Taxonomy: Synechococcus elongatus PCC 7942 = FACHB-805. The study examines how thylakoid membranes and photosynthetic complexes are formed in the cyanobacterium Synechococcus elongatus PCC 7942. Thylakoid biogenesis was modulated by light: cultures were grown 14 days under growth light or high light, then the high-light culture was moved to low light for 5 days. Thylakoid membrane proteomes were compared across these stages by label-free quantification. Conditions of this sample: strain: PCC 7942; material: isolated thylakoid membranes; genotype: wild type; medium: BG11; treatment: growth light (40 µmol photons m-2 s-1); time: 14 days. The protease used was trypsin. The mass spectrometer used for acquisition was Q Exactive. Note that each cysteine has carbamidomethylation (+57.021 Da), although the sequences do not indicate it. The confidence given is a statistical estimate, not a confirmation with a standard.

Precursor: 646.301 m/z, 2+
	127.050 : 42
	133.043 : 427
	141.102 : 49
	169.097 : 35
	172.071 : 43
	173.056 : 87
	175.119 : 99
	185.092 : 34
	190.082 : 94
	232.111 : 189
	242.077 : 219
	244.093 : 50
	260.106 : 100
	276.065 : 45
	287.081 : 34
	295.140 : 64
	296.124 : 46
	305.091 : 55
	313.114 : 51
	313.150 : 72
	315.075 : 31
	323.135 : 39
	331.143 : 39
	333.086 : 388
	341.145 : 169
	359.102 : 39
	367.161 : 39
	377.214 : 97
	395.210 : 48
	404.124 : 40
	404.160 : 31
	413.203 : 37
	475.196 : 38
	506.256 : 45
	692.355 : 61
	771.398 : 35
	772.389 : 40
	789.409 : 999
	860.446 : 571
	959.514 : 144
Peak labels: 133.043 imm. C(cam) | 141.102 int AP-CO | 169.097 int AP | 173.056 b2 | 175.119 y1 | 185.092 int PS | 232.111 int CV-CO | 260.106 int CV | 276.065 int DC | 305.091 a3 | 315.075 b3-H2O | 331.143 int CVA | 333.086 b3 | 377.214 y3 | 395.210 y7++ | 413.203 int PSVE | 506.256 y4 | 692.355 y6 | 771.398 y7-H2O | 772.389 y7-NH3 | 789.409 y7 | 860.446 y8 | 959.514 y9
Best candidate: GDCVAPSVETTR (99%)
Modified residues: only the fixed ones; Formula: C51H86N16O21S; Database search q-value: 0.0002; Protein: Phosphate-binding protein (Synpcc7942_2444, Q31KE5); Residues: 242-253; Precursor neutral mass: 1290.587 Da; Residues whose order the peaks leave open: G1-D2, S7-V8